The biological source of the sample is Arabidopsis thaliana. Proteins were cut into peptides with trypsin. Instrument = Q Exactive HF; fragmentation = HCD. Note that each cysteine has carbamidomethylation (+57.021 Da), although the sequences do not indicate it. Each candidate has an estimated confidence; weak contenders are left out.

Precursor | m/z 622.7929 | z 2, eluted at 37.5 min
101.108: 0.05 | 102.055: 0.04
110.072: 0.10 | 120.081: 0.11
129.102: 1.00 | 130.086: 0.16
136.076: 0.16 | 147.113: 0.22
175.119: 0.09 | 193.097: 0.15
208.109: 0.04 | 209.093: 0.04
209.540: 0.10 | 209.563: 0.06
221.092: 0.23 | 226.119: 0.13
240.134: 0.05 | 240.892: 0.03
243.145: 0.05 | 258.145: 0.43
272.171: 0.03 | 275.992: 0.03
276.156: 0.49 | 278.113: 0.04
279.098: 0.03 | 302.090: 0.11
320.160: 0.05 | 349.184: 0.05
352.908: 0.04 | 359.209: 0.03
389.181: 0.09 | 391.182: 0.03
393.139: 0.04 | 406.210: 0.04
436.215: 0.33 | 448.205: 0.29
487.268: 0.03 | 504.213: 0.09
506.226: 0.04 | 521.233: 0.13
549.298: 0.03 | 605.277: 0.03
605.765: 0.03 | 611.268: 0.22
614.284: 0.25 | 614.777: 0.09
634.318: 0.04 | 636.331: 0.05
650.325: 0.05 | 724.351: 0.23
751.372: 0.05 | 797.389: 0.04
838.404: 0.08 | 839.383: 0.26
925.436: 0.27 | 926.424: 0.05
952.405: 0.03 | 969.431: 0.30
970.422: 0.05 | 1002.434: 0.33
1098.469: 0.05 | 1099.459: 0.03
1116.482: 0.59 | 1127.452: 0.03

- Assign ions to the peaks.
  147.113 [y1]; 276.156 [y2]; 391.182 [y3]; 448.205 [y4]; 611.268 [y5]; 724.351 [y6]; 839.383 [y7]; 1002.434 [y8]; 1116.482 [y9]; 243.145 [b2]; 406.210 [b3]; 521.233 [b4]; 634.318 [b5]; 797.389 [b6]; 969.431 [b8]; 1098.469 [b9]; 129.102 [y1-H2O]; 130.086 [y1-NH3]; 258.145 [y2-H2O]; 1099.459 [y9-NH3]; 226.119 [b2-NH3]; 389.181 [b3-NH3]; 504.213 [b4-NH3]; 952.405 [b8-NH3]; 101.108 [a1]; 614.284 [parent-NH3(2+)]; 193.097 [internal YG-CO]; 221.092 [internal YG]; 278.113 [internal NY]; 279.098 [internal YD]; 393.139 [internal NYD]; 506.226 [internal NYDL]; 102.055 [imm(E)]; 136.076 [imm(Y)]

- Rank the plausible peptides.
  KNYDLYGDEK, confident
Another precursor seems to contribute: ESM(+15.99)EHPRPYSESDSSDSLSSSR/4 at m/z 622.26, with 175.119 [y1]; 349.184 [y3]; 436.215 [y4]; 549.298 [y5]; 636.331 [y6]